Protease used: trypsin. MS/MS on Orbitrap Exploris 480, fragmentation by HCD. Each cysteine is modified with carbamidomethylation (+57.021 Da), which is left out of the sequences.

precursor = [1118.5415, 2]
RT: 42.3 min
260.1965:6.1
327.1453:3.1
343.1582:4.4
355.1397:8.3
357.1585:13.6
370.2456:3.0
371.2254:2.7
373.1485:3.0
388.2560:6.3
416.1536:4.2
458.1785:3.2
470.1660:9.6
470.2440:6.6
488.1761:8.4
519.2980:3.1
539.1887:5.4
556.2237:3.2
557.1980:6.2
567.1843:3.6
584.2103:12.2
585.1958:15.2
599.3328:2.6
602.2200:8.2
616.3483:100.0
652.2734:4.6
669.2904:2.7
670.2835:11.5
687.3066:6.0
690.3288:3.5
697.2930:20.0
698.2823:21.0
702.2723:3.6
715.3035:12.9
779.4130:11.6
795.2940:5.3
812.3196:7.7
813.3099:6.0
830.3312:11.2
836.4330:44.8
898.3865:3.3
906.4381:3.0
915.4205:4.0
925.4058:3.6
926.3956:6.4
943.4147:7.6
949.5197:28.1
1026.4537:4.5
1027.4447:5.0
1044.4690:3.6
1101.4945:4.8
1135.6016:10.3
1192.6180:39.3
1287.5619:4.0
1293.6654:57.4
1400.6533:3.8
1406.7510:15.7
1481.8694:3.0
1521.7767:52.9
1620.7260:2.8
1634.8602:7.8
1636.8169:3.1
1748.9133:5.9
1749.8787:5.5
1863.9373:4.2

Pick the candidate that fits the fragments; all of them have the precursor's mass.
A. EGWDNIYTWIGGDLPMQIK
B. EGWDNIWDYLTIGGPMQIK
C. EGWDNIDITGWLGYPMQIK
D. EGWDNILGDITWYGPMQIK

C fits best.

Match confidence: near certain, 99%
Peaks accounted for:
616.35 → y_5
1293.67 → y_11
1521.78 → y_13
836.43 → y_7
1192.62 → y_10
949.52 → y_8
698.28 → b_6-NH3
697.29 → b_6-H2O
1406.75 → y_12
585.20 → b_5-NH3
357.16 → internal-PMQ
715.30 → b_6
584.21 → b_5-H2O
779.41 → y_6
830.33 → b_7
1135.60 → y_9
470.17 → b_4-H2O
488.18 → b_4
355.14 → b_3-H2O
602.22 → b_5
1634.86 → y_14
812.32 → b_7-H2O
943.41 → b_8
470.24 → internal-PMQI
926.40 → b_8-NH3
388.26 → y_3
260.20 → y_2
687.31 → a_6
813.31 → b_7-NH3
1748.91 → y_15
1027.44 → b_9-NH3
1101.49 → b_10
1026.45 → b_9-H2O
343.16 → internal-DNI
1863.94 → y_16
416.15 → internal-WDN
1287.56 → b_11
915.42 → a_8
1400.65 → b_12
1044.47 → b_9
925.41 → b_8-H2O
519.30 → y_4
373.15 → b_3
370.25 → y_3-H2O
1620.73 → b_14
371.23 → y_3-NH3